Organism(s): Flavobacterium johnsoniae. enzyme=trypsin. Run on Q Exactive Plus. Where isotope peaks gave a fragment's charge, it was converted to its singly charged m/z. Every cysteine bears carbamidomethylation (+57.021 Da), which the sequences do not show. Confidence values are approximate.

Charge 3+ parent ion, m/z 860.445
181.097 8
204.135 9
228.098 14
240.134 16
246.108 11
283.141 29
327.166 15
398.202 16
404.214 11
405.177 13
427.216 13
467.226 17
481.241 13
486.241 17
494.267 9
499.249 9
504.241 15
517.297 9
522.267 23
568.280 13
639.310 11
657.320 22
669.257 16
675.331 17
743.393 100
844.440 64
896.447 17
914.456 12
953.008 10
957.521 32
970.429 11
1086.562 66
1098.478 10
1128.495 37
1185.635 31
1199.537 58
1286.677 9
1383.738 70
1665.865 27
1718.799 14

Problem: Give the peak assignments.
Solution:
y2	204.135
y4	404.214
y5	517.297
y7	743.393
y8	844.440
y9	957.521
y10	1086.562
y11	1185.635
y12	1286.677
y13	1383.738
y16	1665.865
y19++	953.008
b3	246.108
b8	675.331
b11	914.456
b3-H2O	228.098
b4-H2O	327.166
b5-H2O	398.202
b8-H2O	657.320
b11-H2O	896.447
PAA internal	240.134
PAN internal	283.141
PTVE internal	427.216
PANPT internal	481.241
PAAPAN internal	522.267

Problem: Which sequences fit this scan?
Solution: SASVASATPAAPANPTVELTPELAEGK
Est. probability: 0.99

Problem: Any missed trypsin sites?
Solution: Count: 0.

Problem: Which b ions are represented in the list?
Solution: b3, b8 and b11.

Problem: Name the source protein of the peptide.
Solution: Hypothetical lipoprotein (Fjoh_2192, A5FHU7), residues 23 to 49.